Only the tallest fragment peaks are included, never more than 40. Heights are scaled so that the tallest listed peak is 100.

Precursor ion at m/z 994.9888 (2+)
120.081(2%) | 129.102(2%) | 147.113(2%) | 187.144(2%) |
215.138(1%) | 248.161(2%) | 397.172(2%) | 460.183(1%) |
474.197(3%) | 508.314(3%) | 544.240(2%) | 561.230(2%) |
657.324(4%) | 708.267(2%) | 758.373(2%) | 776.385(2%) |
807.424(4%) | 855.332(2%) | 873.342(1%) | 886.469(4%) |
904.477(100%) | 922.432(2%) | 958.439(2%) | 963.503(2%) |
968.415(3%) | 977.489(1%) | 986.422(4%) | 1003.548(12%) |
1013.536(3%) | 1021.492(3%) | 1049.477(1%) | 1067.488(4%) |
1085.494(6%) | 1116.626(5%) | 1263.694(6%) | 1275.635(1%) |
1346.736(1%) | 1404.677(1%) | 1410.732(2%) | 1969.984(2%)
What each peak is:
- y1, 147.113
- y2, 248.161
- y4, 508.314
- y7, 807.424
- y8, 904.477
- y9, 1003.548
- y10, 1116.626
- y11, 1263.694
- y12, 1410.732
- b8, 873.342
- b9, 986.422
- b10, 1085.494
- y1-H2O, 129.102
- y8-H2O, 886.469
- y12-CH4SO, 1346.736
- b5-H2O, 460.183
- b6-H2O, 561.230
- b7-H2O, 708.267
- b8-H2O, 855.332
- b9-CH4SO, 922.432
- b9-H2O, 968.415
- b10-CH4SO, 1021.492
- b10-H2O, 1067.488
- a9, 958.439
- internal-LT-CO, 187.144
- internal-LT, 215.138
- internal-PPSD, 397.172
- internal-PPSDF, 544.240
- internal-PPSDFL, 657.324
- imm(F), 120.081
Candidate sequences:
* FGDGTTM[Oxidation]FLVPPSDFLTK (confidence 99%)
Modified residues: oxidation on M7; Calculated mass: 1987.9601 Da; Matched intensity: 91%; Backbone bonds with an ion: 9 of 17; Residues whose order the peaks leave open: F1-T6, P12-D14, F15-L16

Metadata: Species sampled: Nicotiana benthamiana. Recorded for this sample: material: leaf nuclear fractions and isolated Cajal bodies; extract: fluorescence-activated sorted nuclei and particles, crosslink reversed; method: label-free, Orbitrap Exploris 480, top20 HCD; pooled peak list. The proteins had been digested by trypsin. Note that fragments of known charge are reported as if singly charged.